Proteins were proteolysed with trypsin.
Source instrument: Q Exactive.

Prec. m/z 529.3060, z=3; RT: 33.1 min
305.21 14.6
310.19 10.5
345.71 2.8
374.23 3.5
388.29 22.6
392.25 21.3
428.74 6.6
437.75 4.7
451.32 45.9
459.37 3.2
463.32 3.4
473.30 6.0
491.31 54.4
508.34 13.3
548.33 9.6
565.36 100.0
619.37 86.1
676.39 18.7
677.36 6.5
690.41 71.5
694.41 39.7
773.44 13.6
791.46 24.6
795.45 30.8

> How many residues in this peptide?
A total of 9 residues.

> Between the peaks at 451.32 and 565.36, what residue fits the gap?
Spacing 114.04 -> asparagine (N), residue mass 114.04.

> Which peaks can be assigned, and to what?
451.32 [y1+ +K[+304.2071]] | 565.36 [y2+ +N] | 694.41 [y3+ +E] | 795.45 [y4+ +T] | 392.25 [b1+ +[+304.2071]-S] | 619.37 [b3+ +VQ] | 690.41 [b4+ +A] | 791.46 [b5+ +T] | 548.33 [y2-NH3+] | 676.39 [y3-H2O+] | 473.30 [b2-H2O+] | 773.44 [b5-H2O+] | 463.32 [a2+]

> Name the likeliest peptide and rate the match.
#1 [+304.2071]-SVQATTENK[+304.2071]	firm